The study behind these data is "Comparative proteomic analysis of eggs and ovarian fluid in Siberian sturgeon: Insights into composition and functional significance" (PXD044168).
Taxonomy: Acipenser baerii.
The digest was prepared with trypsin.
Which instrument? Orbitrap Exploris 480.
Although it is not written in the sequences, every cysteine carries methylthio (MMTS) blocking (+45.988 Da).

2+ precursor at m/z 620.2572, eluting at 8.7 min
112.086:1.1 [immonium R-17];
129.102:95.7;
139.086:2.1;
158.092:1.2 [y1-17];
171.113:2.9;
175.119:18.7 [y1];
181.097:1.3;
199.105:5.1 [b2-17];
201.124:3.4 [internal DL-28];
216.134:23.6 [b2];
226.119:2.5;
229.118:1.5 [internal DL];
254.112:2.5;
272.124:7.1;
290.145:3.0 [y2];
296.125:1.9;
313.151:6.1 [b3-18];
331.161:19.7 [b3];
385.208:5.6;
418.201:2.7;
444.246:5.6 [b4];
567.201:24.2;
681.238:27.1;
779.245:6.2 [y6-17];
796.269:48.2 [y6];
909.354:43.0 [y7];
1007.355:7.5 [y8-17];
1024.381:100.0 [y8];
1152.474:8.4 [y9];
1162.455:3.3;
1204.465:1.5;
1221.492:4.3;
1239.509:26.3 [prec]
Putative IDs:
1. SKDLNNCEDR [very strong, 99%]
Modified residues: only the fixed ones | Calculated mass: 1238.5020 Da | Explained intensity: 64% | Bond coverage: 6 of 9 | Protein: Vitellogenin (EOD39_12989, A0A662YPP2) | Residues: 178-187 | Observed mass: 1238.500 Da | Order not shown by the fragments: N5-E8